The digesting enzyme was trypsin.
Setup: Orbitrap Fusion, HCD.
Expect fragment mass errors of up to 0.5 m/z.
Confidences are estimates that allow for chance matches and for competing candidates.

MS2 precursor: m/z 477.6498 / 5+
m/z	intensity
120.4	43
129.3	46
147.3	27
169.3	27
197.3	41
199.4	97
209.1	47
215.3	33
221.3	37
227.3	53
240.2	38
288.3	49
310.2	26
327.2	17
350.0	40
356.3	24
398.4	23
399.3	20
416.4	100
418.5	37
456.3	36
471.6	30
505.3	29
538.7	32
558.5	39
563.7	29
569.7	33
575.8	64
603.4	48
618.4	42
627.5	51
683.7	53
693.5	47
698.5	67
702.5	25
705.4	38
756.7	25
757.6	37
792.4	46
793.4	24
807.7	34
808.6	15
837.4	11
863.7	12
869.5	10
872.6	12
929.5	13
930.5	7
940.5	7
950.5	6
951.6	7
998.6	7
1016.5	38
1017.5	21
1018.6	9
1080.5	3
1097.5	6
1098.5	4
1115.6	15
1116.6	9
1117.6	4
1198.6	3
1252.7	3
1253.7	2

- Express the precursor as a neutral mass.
  2383.213 Da, which is the difference m/z − 1.00728 multiplied by 5.

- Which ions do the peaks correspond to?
  y1 +K = 147.3, y3 +IR = 416.4, y5 +SD = 618.4, y6 +S = 705.4, y7 +S = 792.4, y8 +H = 929.5, y9 +S = 1016.5, y10 +V = 1115.6, y10^2 = 558.5, y11 +H = 1252.7, y11^3 = 418.5, y12^2 +L = 683.7, y12^3 = 456.3, y13^2 +F = 756.7, y13^3 = 505.3, y14^2 +T = 807.7, y14^3 = 538.7, b2 +LL = 227.3, b3 +E = 356.3, y3-H2O = 398.4, y9-H2O = 998.6, y10-H2O = 1097.5, a2 = 199.4, y7 iso1 = 793.4, y8 iso1 = 930.5, y9 iso1 = 1017.5, y10-H2O iso1 = 1098.5, y10 iso1 = 1116.6, y11 iso1 = 1253.7

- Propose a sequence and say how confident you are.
  1) LLEQSAETFLHVSHSSSDIRK (confidence 99%)

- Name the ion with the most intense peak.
  m/z 416.4 is identified as y3, representing the last 3 residues (IRK), charge 1+.